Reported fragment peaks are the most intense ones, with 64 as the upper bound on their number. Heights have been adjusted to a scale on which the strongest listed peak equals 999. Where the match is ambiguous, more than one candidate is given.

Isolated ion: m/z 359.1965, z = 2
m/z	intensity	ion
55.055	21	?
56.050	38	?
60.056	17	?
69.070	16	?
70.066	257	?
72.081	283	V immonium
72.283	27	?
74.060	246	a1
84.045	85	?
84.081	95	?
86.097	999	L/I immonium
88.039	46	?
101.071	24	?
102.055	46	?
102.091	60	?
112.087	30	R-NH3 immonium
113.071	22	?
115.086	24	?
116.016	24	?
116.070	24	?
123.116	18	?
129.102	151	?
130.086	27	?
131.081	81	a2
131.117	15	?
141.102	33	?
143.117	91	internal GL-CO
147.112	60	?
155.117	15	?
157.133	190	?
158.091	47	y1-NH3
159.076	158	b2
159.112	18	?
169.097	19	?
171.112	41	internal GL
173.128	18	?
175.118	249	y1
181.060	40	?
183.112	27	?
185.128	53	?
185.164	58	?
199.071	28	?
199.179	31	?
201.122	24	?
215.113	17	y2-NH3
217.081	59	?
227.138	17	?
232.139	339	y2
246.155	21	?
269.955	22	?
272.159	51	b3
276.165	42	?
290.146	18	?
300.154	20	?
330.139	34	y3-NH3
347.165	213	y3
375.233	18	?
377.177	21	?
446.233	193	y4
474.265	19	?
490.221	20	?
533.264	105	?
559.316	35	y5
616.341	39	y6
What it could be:
- TGLVN(deam)GR, 99%
Mass error: -4.5 ppm
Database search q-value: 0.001
From protein: Xaa-Pro aminopeptidase (pepP, A0A0K2GFL6)
Neutral mass: 716.378 Da
Order not fixed by the main ion series: none

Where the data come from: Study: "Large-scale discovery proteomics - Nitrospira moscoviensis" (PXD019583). Sample species: Nitrospira moscoviensis. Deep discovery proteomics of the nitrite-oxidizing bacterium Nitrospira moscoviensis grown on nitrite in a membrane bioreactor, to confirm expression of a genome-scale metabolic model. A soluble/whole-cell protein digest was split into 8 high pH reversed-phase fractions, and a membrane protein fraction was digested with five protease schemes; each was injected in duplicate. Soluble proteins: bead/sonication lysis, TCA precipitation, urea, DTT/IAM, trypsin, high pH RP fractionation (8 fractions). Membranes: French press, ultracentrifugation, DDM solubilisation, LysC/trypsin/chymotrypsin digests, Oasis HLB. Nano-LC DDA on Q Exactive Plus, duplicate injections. Protein digestion was performed with trypsin.